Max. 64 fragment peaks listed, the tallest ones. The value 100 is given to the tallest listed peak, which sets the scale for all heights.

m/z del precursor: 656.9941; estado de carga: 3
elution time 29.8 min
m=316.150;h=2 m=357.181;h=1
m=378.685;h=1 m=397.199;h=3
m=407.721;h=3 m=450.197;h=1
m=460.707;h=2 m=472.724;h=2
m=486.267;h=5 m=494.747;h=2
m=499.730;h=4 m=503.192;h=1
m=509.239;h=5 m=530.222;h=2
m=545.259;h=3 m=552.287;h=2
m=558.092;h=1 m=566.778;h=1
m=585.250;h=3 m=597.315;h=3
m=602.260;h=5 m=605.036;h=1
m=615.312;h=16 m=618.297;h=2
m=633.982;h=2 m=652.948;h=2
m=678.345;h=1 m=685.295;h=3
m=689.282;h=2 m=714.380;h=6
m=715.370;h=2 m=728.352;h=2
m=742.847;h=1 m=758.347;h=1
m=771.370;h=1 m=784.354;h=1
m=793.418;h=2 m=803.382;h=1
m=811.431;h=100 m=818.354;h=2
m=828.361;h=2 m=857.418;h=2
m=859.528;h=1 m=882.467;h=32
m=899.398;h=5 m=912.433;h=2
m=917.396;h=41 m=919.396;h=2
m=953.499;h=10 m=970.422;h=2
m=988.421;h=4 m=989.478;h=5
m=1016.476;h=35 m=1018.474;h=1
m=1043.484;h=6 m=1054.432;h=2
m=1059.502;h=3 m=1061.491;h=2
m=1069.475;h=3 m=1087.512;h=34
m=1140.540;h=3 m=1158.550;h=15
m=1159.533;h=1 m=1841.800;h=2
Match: SYHDVTVDVAAPVEGPANK
Est. probability: 99%
Close rivals: none close
Mods: none; Formula: C86H133N23O30; Monoisotopic mass: 1967.9589 Da; Share of listed intensity explained: 78%; Bonds covered: 9 of 18; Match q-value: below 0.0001; Order not shown by the fragments: S1-D4, T6-D8, G15-K19
Fragment annotation: {"486.267": "y5", "615.312": "y6", "714.380": "y7", "811.431": "y8", "882.467": "y9", "953.499": "y10", "503.192": "b4", "602.260": "b5", "917.396": "b8", "1016.476": "b9", "1087.512": "b10", "1158.550": "b11", "793.418": "y8-H2O", "685.295": "b6-H2O", "784.354": "b7-H2O", "899.398": "b8-H2O", "450.197": "b8-H2O^2", "499.730": "b9-H2O^2", "1140.540": "b11-H2O", "316.150": "int. DVT", "357.181": "int. DVAA"}

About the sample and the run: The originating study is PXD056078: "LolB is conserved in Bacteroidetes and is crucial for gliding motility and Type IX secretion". The sample was obtained from Flavobacterium johnsoniae. Digestion: trypsin. Mass spectrometer used: timsTOF Pro.